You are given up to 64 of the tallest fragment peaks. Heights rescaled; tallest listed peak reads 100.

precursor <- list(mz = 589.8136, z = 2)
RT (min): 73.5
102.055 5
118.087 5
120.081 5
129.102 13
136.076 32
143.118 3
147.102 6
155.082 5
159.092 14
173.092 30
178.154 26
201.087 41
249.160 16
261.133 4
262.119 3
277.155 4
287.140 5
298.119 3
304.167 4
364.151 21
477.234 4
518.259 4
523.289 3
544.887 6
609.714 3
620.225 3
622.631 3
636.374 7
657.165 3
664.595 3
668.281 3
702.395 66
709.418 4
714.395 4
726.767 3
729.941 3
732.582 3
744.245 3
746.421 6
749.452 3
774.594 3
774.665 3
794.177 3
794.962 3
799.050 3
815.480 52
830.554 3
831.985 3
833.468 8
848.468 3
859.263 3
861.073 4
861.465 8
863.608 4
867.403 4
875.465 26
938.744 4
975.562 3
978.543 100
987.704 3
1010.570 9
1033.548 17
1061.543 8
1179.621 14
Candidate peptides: {"AEYLLREWV": "almost certain"}
Mass error: -0.4 ppm
Matched intensity: 67%
Bonds covered: 6 of 8
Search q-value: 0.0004
Species: Homo sapiens
Peaks accounted for: 102.055 = imm(E), 118.087 = y1, 136.076 = imm(Y), 159.092 = imm(W), 173.092 = a2, 201.087 = b2, 249.160 = int. YL-CO, 277.155 = int. YL, 304.167 = y2, 364.151 = b3, 477.234 = b4, 702.395 = y5, 746.421 = b6, 815.480 = y6, 875.465 = b7, 978.543 = y7, 1033.548 = a8, 1061.543 = b8

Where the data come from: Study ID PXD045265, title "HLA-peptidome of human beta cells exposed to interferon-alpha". The sample was sourced from Homo sapiens. Sample conditions: strain: ECN90 beta-cell line; material: pancreatic beta cells; treatment: interferon-alpha; fraction: even HPLC fractions pool. Peptides analyzed as is, no protease digest. Analysis was carried out on Q Exactive HF.